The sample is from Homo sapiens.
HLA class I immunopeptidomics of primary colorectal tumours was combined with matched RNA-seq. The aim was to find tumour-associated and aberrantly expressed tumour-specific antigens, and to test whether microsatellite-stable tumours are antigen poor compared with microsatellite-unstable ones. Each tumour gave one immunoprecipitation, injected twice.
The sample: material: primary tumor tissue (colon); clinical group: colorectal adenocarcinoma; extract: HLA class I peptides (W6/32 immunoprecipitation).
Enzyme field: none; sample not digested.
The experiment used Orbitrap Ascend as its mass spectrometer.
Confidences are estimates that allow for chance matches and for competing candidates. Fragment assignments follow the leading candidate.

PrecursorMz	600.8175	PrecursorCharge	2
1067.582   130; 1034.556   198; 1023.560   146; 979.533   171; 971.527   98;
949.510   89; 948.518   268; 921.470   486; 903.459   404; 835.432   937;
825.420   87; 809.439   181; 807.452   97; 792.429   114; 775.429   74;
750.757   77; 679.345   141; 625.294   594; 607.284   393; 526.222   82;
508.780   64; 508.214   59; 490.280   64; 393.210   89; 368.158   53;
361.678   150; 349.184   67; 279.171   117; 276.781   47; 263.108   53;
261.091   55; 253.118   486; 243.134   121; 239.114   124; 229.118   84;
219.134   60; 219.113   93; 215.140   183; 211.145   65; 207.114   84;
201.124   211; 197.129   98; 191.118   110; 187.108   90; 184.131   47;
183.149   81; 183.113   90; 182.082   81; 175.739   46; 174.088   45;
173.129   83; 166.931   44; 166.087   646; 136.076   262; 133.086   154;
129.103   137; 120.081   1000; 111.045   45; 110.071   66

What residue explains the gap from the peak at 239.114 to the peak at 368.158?
Taking the difference yields 129.044, in agreement with glutamate (E), residue mass 129.043.

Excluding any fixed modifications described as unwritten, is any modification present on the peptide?
None to report.

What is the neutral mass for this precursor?
That works out to 1199.620 Da: (m/z − 1.00728) × 2.

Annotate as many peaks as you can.
y1+ +F at 166.087, y2+ +S at 253.118, b2+ +TH at 239.114, b3+ +E at 368.158, b5+ +GT at 526.222, b6+ +V at 625.294, b7++ +P at 361.678, b8+ +L at 835.432, b9+ +L at 948.518, b5-H2O+ at 508.214, b6-H2O+ at 607.284, internal TV-CO at 173.129, internal TV-H2O at 183.113, internal PL-CO at 183.149, internal VP at 197.129, internal TV at 201.124, internal PL at 211.145, imm H at 110.071, imm F at 120.081

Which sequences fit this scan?
THEGTVPLLSF - 99%
Likely also present: EIIEHGIELF (2+, m/z 600.32): b2+ at 243.134, y2+ at 279.171, b6+ at 679.345, b7+ at 792.429, b8+ at 921.470, b9+ at 1034.556